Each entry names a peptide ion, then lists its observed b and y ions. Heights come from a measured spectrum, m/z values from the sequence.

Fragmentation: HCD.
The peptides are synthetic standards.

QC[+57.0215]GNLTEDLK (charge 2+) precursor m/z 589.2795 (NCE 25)
147.113 / 94 [y1+]
260.197 / 100 [y2+]
289.096 / 21 [b2+]
375.224 / 30 [y3+]
504.266 / 29 [y4+]
605.314 / 97 [y5+]
718.398 / 59 [y6+]
832.441 / 33 [y7+]
889.463 / 93 [y8+]

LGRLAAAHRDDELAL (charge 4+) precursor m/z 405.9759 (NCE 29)
132.102 / 19 [y1+]
171.113 / 2 [b2+]
203.139 / 4 [y2+]
327.208 / 1 [b7++]
327.214 / 1 [b3+]
354.537 / 1 [b10+++]
392.879 / 20 [b11+++]
395.738 / 1 [b8++]
435.893 / 29 [b12+++]
473.588 / 7 [b13+++]
473.788 / 1 [b9++]
497.267 / 1 [b14+++]
531.302 / 3 [b10++]
582.372 / 2 [b6+]
588.815 / 24 [b11++]
653.337 / 100 [b12++]
709.879 / 28 [b13++]
790.468 / 1 [b8+]

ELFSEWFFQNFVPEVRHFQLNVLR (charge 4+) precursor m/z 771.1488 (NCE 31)
175.119 / 9 [y1+]
243.134 / 11 [b2+]
390.202 / 2 [b3+]
503.288 / 10 [y12+++]
585.334 / 2 [y14+++]
591.846 / 3 [y9++]
641.381 / 18 [y10++]
754.428 / 100 [y12++]
803.962 / 23 [y13++]
877.497 / 17 [y14++]
934.518 / 31 [y15++]
998.547 / 14 [y16++]
1026.584 / 5 [y8+]
1072.082 / 21 [y17++]
1145.616 / 11 [y18++]
1238.656 / 4 [y19++]
1281.754 / 2 [y10+]

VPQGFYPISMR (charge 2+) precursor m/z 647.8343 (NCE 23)
175.119 / 1 [y1+]
197.128 / 8 [b2+]
302.168 / 1 [y5++]
306.159 / 1 [y2+]
325.187 / 5 [b3+]
382.208 / 4 [b4+]
393.191 / 2 [y3+]
529.277 / 7 [b5+]
549.774 / 11 [y9++]
598.300 / 100 [y10++]
603.328 / 17 [y5+]
692.340 / 7 [b6+]
766.392 / 13 [y6+]
902.477 / 1 [b8+]
913.460 / 4 [y7+]
970.482 / 19 [y8+]
1098.540 / 13 [y9+]

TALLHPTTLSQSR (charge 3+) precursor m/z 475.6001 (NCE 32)
173.092 / 51 [b2+]
175.119 / 38 [y1+]
262.151 / 7 [y2+]
286.176 / 7 [b3+]
390.210 / 7 [y3+]
445.241 / 19 [y8++]
477.242 / 28 [y4+]
513.770 / 43 [y9++]
570.312 / 6 [y10++]
590.326 / 20 [y5+]
626.854 / 25 [y11++]
662.373 / 23 [y12++]
691.373 / 17 [y6+]
792.421 / 7 [y7+]
889.474 / 100 [y8+]

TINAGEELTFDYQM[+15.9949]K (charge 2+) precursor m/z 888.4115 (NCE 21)
147.113 / 8 [y1+]
215.139 / 24 [b2+]
294.148 / 15 [y2+]
329.182 / 34 [b3+]
400.219 / 23 [b4+]
422.207 / 16 [y3+]
457.241 / 7 [b5+]
585.270 / 23 [y4+]
586.283 / 18 [b6+]
688.806 / 5 [y11++]
700.297 / 37 [y5+]
715.326 / 22 [b7+]
724.324 / 7 [y12++]
781.346 / 100 [y13++]
828.410 / 15 [b8+]
837.888 / 2 [y14++]
847.365 / 50 [y6+]
929.457 / 11 [b9+]
948.413 / 74 [y7+]
1061.497 / 41 [y8+]
1076.526 / 4 [b10+]
1190.540 / 42 [y9+]
1191.553 / 26 [b11+]
1319.582 / 19 [y10+]
1354.616 / 5 [b12+]
1376.604 / 60 [y11+]
1447.641 / 25 [y12+]
1482.675 / 4 [b13+]
1561.684 / 25 [y13+]
1629.710 / 4 [b14+]

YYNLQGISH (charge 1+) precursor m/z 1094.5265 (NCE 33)
156.077 / 50 [y1+]
243.109 / 84 [y2+]
327.134 / 34 [b2+]
356.193 / 32 [y3+]
413.214 / 100 [y4+]
441.177 / 95 [b3+]
541.273 / 17 [y5+]
554.261 / 24 [b4+]
654.357 / 14 [y6+]
739.341 / 22 [b6+]
768.400 / 20 [y7+]
931.463 / 17 [y8+]

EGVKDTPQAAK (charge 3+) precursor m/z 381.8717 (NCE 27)
147.113 / 60 [y1+]
218.150 / 63 [y2+]
257.653 / 100 [y5++]
289.187 / 94 [y3+]
417.246 / 62 [y4+]
479.272 / 70 [y9++]
514.298 / 84 [y5+]

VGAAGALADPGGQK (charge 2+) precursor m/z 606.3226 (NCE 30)
147.113 / 23 [y1+]
157.097 / 22 [b2+]
228.134 / 46 [b3+]
275.171 / 3 [y2+]
299.171 / 17 [b4+]
356.193 / 6 [b5+]
427.230 / 13 [b6+]
486.267 / 100 [y5+]
540.314 / 13 [b7+]
601.294 / 20 [y6+]
672.331 / 42 [y7+]
726.378 / 8 [b9+]
785.415 / 40 [y8+]
856.452 / 20 [y9+]
913.474 / 52 [y10+]
984.511 / 17 [y11+]
1112.569 / 8 [y13+]

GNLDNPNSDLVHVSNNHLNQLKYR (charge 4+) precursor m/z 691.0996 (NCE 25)
172.072 / 27 [b2+]
175.119 / 1 [y1+]
285.156 / 9 [b3+]
338.182 / 1 [y2+]
400.183 / 6 [b4+]
462.913 / 1 [y11+++]
466.277 / 1 [y3+]
467.777 / 1 [y7++]
514.226 / 5 [b5+]
536.307 / 1 [y8++]
541.622 / 3 [y13+++]
574.645 / 1 [y14+++]
579.361 / 1 [y4+]
611.278 / 1 [b6+]
612.339 / 2 [y15+++]
650.349 / 1 [y10++]
650.682 / 1 [y16+++]
679.692 / 3 [y17+++]
685.659 / 1 [b19+++]
693.865 / 4 [y11++]
707.420 / 1 [y5+]
717.707 / 7 [y18+++]
743.400 / 3 [y12++]
750.058 / 100 [y19+++]
788.072 / 25 [y20+++]
811.929 / 6 [y13++]
826.414 / 25 [y21+++]
861.463 / 3 [y14++]
864.109 / 8 [y22+++]
918.005 / 1 [y15++]
934.547 / 1 [y7+]
975.519 / 1 [y16++]
1019.035 / 2 [y17++]
1076.056 / 2 [y18++]
1124.583 / 3 [y19++]

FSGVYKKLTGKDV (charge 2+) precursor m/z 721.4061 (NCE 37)
118.086 / 9 [y1+]
233.113 / 29 [y2+]
235.108 / 83 [b2+]
292.129 / 100 [b3+]
361.208 / 35 [y3+]
391.198 / 48 [b4+]
418.230 / 46 [y4+]
519.277 / 47 [y5+]
526.311 / 9 [y9++]
554.261 / 20 [b5+]
604.356 / 40 [y11++]
605.353 / 53 [b11++]
632.361 / 36 [y6+]
647.872 / 52 [y12++]
662.867 / 17 [b12++]
760.456 / 86 [y7+]
810.451 / 27 [b7+]
888.551 / 69 [y8+]
923.535 / 23 [b8+]
1024.583 / 17 [b9+]
1051.615 / 90 [y9+]
1081.604 / 9 [b10+]
1207.704 / 26 [y11+]
1294.737 / 15 [y12+]